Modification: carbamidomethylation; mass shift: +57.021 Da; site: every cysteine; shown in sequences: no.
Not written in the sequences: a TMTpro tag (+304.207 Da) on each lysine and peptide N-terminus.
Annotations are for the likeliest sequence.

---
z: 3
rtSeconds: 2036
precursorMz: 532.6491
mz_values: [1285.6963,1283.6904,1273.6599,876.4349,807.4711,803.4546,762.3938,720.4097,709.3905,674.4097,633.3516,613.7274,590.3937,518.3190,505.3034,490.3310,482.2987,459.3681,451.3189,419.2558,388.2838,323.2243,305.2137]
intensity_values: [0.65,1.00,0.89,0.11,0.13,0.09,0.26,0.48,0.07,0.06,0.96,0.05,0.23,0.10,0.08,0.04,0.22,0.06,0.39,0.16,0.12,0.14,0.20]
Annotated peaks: {"y(1) +K": 451.3189, "y(5)^2": 482.2987, "b(1) +N": 419.2558, "b(2) +V": 518.3190, "b(3) +D": 633.3516, "b(4) +E": 762.3938, "b(5) +N": 876.4349, "y(2)-NH3": 590.3937, "a(2)": 490.3310, "intact tag": 305.2137}
Possible peptides:
1. NVDENIRK: 0.99
Protein match: Pinin (PNN, Q9H307)
Residues: 21-28
Protein's organism: Homo sapiens
Precursor neutral mass: 1594.925 Da

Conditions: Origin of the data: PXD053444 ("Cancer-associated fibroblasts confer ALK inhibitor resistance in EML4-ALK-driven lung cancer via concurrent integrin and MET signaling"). The sample originates from Homo sapiens. Urea lysis, reduction/alkylation, Lys-C digestion, TMTpro 16-plex labelling, pooling, high-pH reversed-phase fractionation into 24 concatenated fractions; nanoLC C18 120-min gradient, Q Exactive HF-X, top-20 DDA. Conditions of this sample: run type: fraction series; extract: whole proteome (no phospho-enrichment); tmt channels: vehicle (DMSO) or ALK inhibitor (AL1), monoculture or coculture with fibroblasts, 4 replicates each; fraction: 12.